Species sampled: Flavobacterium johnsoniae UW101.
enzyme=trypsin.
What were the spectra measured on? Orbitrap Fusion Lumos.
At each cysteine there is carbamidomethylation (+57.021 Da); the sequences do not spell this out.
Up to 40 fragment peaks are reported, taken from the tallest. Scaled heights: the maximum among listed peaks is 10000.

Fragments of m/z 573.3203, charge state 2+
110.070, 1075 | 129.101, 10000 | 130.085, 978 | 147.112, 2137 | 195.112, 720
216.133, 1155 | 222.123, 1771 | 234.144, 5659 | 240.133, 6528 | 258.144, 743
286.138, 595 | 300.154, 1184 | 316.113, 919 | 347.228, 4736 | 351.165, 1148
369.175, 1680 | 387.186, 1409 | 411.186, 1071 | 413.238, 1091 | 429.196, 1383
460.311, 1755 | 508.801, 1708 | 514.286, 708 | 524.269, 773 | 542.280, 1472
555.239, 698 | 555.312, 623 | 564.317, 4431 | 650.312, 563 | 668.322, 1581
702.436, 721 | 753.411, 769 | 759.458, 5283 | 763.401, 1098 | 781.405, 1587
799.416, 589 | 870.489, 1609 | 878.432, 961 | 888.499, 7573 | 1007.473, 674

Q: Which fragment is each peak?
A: 147.112 -> y1+ +K, 234.144 -> y2+ +S, 347.228 -> y3+ +L, 460.311 -> y4+ +I, 702.436 -> y6+ +EL, 759.458 -> y7+ +G, 888.499 -> y8+ +E, 508.801 -> y9++ +K, 258.144 -> b2+ +EK, 387.186 -> b3+ +E, 799.416 -> b7+, 129.101 -> y1-H2O+, 130.085 -> y1-NH3+, 216.133 -> y2-H2O+, 870.489 -> y8-H2O+, 240.133 -> b2-H2O+, 369.175 -> b3-H2O+, 555.239 -> b5-H2O+, 668.322 -> b6-H2O+, 781.405 -> b7-H2O+, 564.317 -> prec-H2O++, 300.154 -> internal-GEL, 316.113 -> internal-EGE, 413.238 -> internal-GELI, 429.196 -> internal-EGEL

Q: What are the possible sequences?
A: EKEGELILSK
ID confidence: almost certain
Other contenders: nothing close

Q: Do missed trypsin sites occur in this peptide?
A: 1 left uncut: after K2.

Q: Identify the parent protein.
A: Ribosomal RNA large subunit methyltransferase H (rlmH, A5FE53), residues 54 to 63.

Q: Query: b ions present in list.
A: b2, b3 and b7.